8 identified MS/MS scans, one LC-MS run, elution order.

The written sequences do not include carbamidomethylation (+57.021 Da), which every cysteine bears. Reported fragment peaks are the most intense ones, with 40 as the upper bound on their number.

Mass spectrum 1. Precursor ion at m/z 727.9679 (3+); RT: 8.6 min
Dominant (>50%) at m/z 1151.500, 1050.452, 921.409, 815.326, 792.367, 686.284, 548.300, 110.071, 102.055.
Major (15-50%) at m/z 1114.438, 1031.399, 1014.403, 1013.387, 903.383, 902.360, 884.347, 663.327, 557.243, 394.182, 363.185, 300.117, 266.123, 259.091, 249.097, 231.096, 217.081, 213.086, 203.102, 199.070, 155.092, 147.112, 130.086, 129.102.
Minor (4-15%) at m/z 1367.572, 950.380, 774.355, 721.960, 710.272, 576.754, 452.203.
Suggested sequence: HQQYEESETEEEDGKSEK
ID confidence: high
Matched intensity: 94%
Peak identities: 102.055 imm E | 815.326 b6 | 110.071 imm H | 921.409 y8 | 686.284 b5 | 1050.452 y9 | 1151.500 y10 | 792.367 y7 | 548.300 y5 | 1031.399 b8 | 557.243 b4 | 266.123 b2 | 663.327 y6 | 902.360 b7 | 129.102 y1-H2O | 884.347 b7-H2O | 363.185 y3 | 231.096 internal ET | 394.182 b3 | 1014.403 y17-NH3++ | 1114.438 b9-H2O | 130.086 y1-NH3 | 213.086 internal ET-H2O | 259.091 internal EE | 1013.387 b8-H2O | 147.112 y1 | 217.081 internal ES | 203.102 internal ET-CO | 199.070 internal ES-H2O | 249.097 b2-NH3 | 452.203 y8-H2O++ | 721.960 parent-H2O+++ | 774.355 y7-H2O | 950.380 y16-NH3++ | 1367.572 y12

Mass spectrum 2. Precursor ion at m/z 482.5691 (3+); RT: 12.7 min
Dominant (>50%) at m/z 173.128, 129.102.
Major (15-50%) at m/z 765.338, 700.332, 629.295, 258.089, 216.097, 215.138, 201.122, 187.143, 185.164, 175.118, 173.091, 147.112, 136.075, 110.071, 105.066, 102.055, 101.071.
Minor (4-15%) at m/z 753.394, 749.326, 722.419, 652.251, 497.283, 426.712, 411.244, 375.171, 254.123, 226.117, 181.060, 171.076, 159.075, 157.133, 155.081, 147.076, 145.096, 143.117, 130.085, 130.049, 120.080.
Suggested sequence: SQATASSLASEHTR
ID confidence: fairly high
Matched intensity: 21%
Peak identities: 110.071 imm H | 216.097 b2 | 101.071 imm Q | 700.332 y6 | 102.055 imm E | 175.118 y1 | 629.295 y5

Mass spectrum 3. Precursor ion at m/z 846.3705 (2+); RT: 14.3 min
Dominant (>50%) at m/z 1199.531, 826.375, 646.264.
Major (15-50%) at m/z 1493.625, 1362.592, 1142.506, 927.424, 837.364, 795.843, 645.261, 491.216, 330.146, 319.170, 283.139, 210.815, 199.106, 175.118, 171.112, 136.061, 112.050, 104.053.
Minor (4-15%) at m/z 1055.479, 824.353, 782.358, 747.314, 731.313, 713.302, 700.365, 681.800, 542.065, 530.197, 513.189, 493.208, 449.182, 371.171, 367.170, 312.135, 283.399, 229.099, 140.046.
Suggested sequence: TPMYGSQTPTHGDGSR
ID confidence: high
Matched intensity: 60%
Peak identities: 826.375 y8 | 1199.531 y12 | 1362.592 y13 | 927.424 y9 | 837.364 parent-H2O++ | 319.170 y3 | 1493.625 y14 | 491.216 y5 | 199.106 b2 | 175.118 y1 | 1142.506 y11 | 171.112 a2 | 104.053 imm M | 330.146 b3 | 795.843 y15++ | 747.314 y14++ | 493.208 b4 | 1055.479 y10 | 681.800 y13++ | 449.182 internal PMYG | 229.099 internal PM | 312.135 b3-H2O

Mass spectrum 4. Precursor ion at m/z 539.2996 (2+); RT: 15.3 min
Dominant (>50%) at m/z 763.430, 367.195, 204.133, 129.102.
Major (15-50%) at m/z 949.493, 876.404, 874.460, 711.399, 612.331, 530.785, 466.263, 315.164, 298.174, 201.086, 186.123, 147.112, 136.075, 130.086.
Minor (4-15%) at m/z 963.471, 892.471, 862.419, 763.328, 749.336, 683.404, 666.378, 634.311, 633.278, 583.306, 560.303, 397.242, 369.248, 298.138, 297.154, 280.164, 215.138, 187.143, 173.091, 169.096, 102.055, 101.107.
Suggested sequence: KGEPSIVYGK
ID confidence: high
Matched intensity: 84%
Peak identities: 129.102 y1-H2O | 367.195 y3 | 204.133 y2 | 763.430 y7 | 136.075 imm Y | 949.493 y9 | 147.112 y1 | 711.399 b7 | 186.123 b2 | 315.164 b3 | 612.331 b6 | 466.263 y4 | 530.785 parent-NH3++ | 130.086 y1-NH3 | 874.460 b8 | 298.174 internal PSI | 397.242 internal PSIV | 297.154 b3-H2O | 298.138 b3-NH3 | 169.096 b2-NH3 | 101.107 a1 | 102.055 imm E | 560.303 internal PSIVY | 892.471 y8 | 280.164 internal PSI-H2O | 683.404 a7 | 666.378 y6

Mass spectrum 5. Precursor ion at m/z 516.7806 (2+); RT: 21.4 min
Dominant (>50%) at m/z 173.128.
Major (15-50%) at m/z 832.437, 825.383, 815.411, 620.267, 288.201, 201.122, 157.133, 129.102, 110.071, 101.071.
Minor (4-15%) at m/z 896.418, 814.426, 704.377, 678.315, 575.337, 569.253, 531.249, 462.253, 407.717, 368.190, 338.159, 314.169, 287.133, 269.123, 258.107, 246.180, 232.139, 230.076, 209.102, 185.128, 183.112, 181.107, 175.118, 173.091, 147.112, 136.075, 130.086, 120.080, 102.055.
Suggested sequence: TVQELSEVK
ID confidence: high
Matched intensity: 57%
Peak identities: 173.128 a2 | 832.437 y7 | 201.122 b2 | 815.411 y7-NH3 | 129.102 y1-H2O | 101.071 imm Q | 147.112 y1 | 704.377 y6 | 462.253 y4 | 575.337 y5 | 246.180 y2 | 407.717 y7-H2O++ | 130.086 y1-NH3 | 814.426 y7-H2O | 102.055 imm E | 258.107 internal QE | 183.112 b2-H2O

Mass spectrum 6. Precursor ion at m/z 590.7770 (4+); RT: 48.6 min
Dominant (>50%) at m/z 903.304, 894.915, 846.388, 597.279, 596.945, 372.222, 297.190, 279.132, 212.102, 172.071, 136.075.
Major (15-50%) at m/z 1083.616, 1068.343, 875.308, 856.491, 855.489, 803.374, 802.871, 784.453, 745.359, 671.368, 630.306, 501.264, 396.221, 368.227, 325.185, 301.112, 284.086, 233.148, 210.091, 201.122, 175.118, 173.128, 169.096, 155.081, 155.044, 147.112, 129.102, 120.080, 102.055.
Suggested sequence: GNEASLPSDMVTHFDADEIRR
ID confidence: fairly high
Matched intensity: 40%
Peak identities: 597.279 y15+++ iso1 | 894.915 y15++ | 846.388 y14++ | 596.945 y15+++ | 172.071 b2 | 630.306 y10++ | 745.359 y12++ | 120.080 imm F | 301.112 b3 | 803.374 y13++ iso1 | 284.086 b3-NH3 | 102.055 imm E | 175.118 y1 | 802.871 y13++ | 155.044 b2-NH3

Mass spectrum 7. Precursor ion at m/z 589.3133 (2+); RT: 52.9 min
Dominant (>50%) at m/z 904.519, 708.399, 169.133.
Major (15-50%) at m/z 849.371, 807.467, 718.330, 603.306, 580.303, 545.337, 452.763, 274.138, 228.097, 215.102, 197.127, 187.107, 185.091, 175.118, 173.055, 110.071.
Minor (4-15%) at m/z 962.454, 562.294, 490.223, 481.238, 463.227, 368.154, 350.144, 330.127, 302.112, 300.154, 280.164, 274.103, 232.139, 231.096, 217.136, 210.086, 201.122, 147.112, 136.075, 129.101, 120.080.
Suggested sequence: DGTPVYSILGR
ID confidence: high
Matched intensity: 53%
Peak identities: 708.399 y6 | 904.519 y8 | 169.133 internal PV-CO | 545.337 y5 | 197.127 internal PV | 807.467 y7 | 452.763 y8++ | 175.118 y1 | 173.055 b2 | 580.303 parent-H2O++ | 274.103 b3 | 136.075 imm Y | 232.139 y2 | 201.122 internal SI

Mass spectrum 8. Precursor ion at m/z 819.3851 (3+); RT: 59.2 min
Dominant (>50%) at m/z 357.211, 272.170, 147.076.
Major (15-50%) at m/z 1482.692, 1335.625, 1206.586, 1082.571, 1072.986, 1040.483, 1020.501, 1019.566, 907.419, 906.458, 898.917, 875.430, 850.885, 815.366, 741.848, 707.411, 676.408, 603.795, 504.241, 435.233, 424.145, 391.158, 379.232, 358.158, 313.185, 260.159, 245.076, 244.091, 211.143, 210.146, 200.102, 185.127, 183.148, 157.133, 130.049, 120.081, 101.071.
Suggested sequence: IAQDNTLAM[Oxidation]FEWNDDKLYPR
ID confidence: high
Matched intensity: 62%
Peak identities: 357.211 internal DKL | 272.170 y2 | 1206.586 y9 | 435.233 y3 | 157.133 a2 | 850.885 y13++ | 101.071 imm Q | 185.127 b2 | 1335.625 y10 | 1482.692 y11 | 1020.501 y8 | 676.408 y5 | 815.366 y12++ | 244.091 internal QD | 120.081 imm F | 741.848 y11++ | 200.102 internal AQ | 906.458 y7 | 875.430 y14-CH4SO++ | 907.419 y14++ | 603.795 y9++ | 898.917 y14-NH3++ | 313.185 b3

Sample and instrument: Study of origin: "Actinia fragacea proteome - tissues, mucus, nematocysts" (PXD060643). The biological material was derived from Actinia fragacea. Sample details: extract: SDT buffer protein extract, trypsin digest. Peptides were generated by digestion with trypsin. Instrument used: Q Exactive HF. Fragmentation used: HCD.